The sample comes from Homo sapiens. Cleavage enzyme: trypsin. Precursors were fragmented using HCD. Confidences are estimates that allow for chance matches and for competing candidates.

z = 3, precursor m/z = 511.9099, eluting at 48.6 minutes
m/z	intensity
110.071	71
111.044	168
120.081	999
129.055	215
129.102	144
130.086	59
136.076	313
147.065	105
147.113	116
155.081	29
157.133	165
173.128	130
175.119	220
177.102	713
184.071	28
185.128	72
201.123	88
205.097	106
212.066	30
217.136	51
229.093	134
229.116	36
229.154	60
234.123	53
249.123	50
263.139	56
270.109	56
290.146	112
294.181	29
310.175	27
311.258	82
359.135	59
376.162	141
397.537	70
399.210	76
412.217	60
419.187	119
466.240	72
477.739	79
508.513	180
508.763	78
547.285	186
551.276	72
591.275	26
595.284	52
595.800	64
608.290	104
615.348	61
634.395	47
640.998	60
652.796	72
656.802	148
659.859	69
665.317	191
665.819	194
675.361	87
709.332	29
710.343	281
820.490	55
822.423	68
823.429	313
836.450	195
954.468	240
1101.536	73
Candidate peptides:
* GFNNFMLYKEDR (confidence 99%)
Modified residues: none
Formula: C69H100N18O20S
Explained intensity: 59%
Bonds covered: 10 of 11
Protein: Killer cell immunoglobulin-like receptor 3DL2 (KIR3DL2, P43630)
Location: 54-65
Taxon: Homo sapiens
Stretches of unproven order: G1-F2
Identified fragments:
110.071	71	none
111.044	168	none
120.081	999	imm(F)
129.055	215	none
129.102	144	none
130.086	59	none
136.076	313	imm(Y)
147.065	105	none
147.113	116	none
155.081	29	none
157.133	165	none
173.128	130	none
175.119	220	y1
177.102	713	a2
184.071	28	none
185.128	72	none
201.123	88	none
205.097	106	b2
212.066	30	none
217.136	51	none
229.093	134	internal NN
229.116	36	none
229.154	60	none
234.123	53	none
249.123	50	none
263.139	56	none
270.109	56	none
290.146	112	y2
294.181	29	none
310.175	27	none
311.258	82	none
359.135	59	none
376.162	141	internal FNN
397.537	70	none
399.210	76	none
412.217	60	y6²⁺
419.187	119	y3
466.240	72	none
477.739	79	y7²⁺
508.513	180	none
508.763	78	none
547.285	186	y4
551.276	72	y8²⁺
591.275	26	none
595.284	52	none
595.800	64	none
608.290	104	y9²⁺
615.348	61	none
634.395	47	none
640.998	60	none
652.796	72	none
656.802	148	y10-NH3²⁺
659.859	69	none
665.317	191	y10²⁺
665.819	194	y10²⁺+i
675.361	87	none
709.332	29	none
710.343	281	y5
820.490	55	none
822.423	68	none
823.429	313	y6
836.450	195	none
954.468	240	y7
1101.536	73	y8